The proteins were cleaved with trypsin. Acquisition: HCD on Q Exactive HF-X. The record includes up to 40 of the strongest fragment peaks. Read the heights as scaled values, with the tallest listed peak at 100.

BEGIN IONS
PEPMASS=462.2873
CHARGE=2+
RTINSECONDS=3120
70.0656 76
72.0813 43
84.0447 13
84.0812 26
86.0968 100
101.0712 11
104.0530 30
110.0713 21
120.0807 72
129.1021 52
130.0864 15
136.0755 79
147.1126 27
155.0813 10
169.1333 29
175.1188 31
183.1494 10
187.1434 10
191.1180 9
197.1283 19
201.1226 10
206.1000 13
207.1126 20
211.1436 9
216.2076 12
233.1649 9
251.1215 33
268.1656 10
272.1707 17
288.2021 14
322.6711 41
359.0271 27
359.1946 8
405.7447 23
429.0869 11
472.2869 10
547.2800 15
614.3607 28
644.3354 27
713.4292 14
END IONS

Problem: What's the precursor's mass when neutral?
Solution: Applying (m/z − 1.00728) × 2 yields 922.560 Da.

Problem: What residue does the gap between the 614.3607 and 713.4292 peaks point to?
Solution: The gap is 99.0685, which matches valine (V), residue mass 99.0684.

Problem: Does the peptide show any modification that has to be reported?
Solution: None to report.

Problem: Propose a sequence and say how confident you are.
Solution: IPVAAPSLR 99%

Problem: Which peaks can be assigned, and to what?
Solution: immonium P 70.0656 | immonium V 72.0813 | immonium L/I 86.0968 | y1 175.1188 | a2 183.1494 | b2 211.1436 | internal PVA 268.1656 | y2 288.2021 | y8++ 405.7447 | y4 472.2869 | y6 614.3607 | y7 713.4292

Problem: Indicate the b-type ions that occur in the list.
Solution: b2.